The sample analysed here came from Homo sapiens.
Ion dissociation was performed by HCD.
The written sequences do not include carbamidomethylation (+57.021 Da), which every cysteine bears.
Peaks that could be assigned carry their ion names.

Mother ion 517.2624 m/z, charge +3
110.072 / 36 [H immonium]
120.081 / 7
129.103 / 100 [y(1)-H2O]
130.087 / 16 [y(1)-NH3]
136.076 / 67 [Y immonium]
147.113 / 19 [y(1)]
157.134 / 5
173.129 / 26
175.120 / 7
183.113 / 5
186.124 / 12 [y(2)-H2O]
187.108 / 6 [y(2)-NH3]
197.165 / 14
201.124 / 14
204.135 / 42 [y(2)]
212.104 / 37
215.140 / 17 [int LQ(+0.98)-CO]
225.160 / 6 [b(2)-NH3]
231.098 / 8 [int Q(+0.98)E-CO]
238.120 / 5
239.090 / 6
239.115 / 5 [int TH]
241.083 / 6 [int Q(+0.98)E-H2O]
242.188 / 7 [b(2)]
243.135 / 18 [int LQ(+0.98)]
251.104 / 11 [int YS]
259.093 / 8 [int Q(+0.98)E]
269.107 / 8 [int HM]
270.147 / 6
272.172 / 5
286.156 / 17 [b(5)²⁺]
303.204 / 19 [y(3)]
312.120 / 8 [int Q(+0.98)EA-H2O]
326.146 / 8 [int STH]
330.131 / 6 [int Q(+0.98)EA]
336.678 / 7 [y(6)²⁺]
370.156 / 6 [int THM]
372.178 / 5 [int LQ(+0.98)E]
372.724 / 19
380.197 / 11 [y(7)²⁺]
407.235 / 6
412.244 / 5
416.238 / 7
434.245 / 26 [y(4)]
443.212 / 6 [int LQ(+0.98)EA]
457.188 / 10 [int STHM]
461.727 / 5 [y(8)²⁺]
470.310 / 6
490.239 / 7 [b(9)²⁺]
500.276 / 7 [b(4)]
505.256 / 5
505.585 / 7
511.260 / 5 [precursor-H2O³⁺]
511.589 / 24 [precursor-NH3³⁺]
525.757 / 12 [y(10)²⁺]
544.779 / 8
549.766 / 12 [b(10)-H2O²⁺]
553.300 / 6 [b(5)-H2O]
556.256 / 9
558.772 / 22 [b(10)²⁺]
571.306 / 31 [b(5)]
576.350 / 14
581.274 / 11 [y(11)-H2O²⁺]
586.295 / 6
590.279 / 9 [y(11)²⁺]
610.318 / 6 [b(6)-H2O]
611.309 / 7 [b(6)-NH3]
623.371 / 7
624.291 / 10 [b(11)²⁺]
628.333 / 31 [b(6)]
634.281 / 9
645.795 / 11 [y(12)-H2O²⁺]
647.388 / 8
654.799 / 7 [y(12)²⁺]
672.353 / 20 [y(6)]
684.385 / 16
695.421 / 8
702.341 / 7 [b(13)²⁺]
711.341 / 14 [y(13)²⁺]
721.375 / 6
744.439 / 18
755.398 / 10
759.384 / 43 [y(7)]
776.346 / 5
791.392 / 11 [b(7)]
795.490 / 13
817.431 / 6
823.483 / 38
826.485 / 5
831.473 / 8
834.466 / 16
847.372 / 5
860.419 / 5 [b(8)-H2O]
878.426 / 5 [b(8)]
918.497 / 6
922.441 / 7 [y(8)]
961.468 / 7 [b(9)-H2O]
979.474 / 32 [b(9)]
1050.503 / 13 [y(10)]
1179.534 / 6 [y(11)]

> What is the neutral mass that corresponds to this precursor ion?
1548.765 Da, which is the difference m/z − 1.00728 multiplied by 3.

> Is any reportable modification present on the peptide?
Yep: deamidation on Q3.

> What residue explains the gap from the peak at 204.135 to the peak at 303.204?
With a residue mass of 99.068, valine (V) matches the gap of 99.069.

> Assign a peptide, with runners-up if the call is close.
KLQ(+0.98)EAGYSTHMVGK
Confidence: very strong, 99%

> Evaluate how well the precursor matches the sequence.
Against the calculated m/z of 517.2608, the error is +3.1 ppm.